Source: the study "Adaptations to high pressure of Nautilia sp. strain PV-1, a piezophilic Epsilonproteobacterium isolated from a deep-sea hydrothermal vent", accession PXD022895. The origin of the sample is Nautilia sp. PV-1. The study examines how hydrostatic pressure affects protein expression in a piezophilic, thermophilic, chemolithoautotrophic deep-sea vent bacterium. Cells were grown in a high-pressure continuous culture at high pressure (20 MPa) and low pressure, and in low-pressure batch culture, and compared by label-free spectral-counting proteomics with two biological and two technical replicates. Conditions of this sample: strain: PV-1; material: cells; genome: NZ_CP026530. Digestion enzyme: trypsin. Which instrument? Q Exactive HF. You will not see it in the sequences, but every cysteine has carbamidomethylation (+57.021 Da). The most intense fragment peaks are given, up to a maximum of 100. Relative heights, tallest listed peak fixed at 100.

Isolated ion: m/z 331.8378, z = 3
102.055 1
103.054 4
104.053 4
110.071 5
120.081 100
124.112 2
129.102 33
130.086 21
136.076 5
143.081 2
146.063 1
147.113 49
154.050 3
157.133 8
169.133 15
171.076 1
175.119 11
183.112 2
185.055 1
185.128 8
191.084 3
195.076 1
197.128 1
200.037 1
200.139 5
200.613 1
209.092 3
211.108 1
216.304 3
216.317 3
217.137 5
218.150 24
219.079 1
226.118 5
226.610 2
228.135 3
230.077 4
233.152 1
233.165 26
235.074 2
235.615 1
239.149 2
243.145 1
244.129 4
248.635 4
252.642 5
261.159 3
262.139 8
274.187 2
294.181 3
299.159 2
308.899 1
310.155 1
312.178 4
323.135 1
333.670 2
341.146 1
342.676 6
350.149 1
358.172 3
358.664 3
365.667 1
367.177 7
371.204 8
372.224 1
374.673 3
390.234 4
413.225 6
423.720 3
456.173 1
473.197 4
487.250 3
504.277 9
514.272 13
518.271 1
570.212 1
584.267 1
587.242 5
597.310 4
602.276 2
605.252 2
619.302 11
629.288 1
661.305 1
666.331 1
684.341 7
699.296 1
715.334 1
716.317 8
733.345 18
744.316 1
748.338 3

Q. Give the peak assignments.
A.
ion	m/z
y1 +K	147.113
y2 +D	262.139
y3 +K	390.234
y4 +N	504.277
y4 2+	252.642
y5 +D	619.302
y5 2+	310.155
y6 +N	733.345
y6 2+	367.177
y7 2+ +I	423.720
b2 +FI	261.159
y1-H2O	129.102
y1-NH3	130.086
y2-H2O	244.129
y3-H2O	372.224
y4-NH3	487.250
y5-NH3	602.276
y6-NH3	716.317
y6-NH3 2+	358.664
b2-H2O	243.145
b3-NH3	358.172
b4-NH3	473.197
b5-NH3	587.242
b6-NH3	715.334
a2	233.165
internal IN-CO	200.139
internal IN	228.135
internal ND	230.077
imm F	120.081

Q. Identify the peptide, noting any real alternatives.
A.
- FINDNKDK (very high, 99%)

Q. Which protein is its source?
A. Chaperone protein DnaK (dnaK, B9L8Z0, Nautilia profundicola), residues 544 to 551.

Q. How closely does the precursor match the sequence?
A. From the calculated m/z, 331.8382, an error of -1.1 ppm follows.

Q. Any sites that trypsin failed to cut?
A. The missed-cleavage count is 1, with no cut after K6.

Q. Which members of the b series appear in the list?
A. b2.